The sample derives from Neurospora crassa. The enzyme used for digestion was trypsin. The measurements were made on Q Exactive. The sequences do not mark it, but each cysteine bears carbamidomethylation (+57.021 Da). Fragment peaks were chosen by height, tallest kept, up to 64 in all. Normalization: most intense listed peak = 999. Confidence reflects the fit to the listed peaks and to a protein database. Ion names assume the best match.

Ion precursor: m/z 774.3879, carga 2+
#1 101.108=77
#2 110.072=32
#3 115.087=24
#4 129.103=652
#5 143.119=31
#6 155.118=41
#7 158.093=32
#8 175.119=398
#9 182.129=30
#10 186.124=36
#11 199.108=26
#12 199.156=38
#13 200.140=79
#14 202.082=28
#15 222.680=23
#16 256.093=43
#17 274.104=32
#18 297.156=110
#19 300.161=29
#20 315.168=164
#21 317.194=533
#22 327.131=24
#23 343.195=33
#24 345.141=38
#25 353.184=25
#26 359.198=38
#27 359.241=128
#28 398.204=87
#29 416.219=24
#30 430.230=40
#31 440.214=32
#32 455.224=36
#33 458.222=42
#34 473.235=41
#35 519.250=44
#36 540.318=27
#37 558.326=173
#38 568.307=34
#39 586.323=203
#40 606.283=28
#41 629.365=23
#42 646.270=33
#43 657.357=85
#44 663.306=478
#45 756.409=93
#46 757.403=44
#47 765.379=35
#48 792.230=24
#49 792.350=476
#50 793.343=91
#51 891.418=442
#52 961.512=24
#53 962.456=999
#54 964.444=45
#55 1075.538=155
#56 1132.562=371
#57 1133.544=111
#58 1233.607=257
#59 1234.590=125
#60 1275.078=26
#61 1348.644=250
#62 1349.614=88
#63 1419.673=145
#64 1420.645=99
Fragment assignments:
175.12	y1
317.19	y3
519.25	y5
606.28	y6
663.31	y7
792.35	y8
891.42	y9
962.46	y10
1075.54	y11
1132.56	y12
1233.61	y13
1348.64	y14
1419.67	y15
200.14	b2
315.17	b3
416.22	b4
473.24	b5
586.32	b6
657.36	b7
158.09	y1-NH3
182.13	b2-H2O
297.16	b3-H2O
398.20	b4-H2O
455.22	b5-H2O
568.31	b6-H2O
101.11	a1
558.33	a6
629.37	a7
765.38	precursor-H2O²⁺
256.09	int DTG-H2O
274.10	int DTG
345.14	int ADTG
Match: KADTGIAVEGSSDAAR (prob. 99%)
Mods: none
Molecular formula: C62H106N20O26
Source protein: Plasma membrane ATPase (pma-1, P07038)
Position in protein: 644-659
Measured neutral mass: 1546.761 Da
Residues the ladder does not order: S12-D13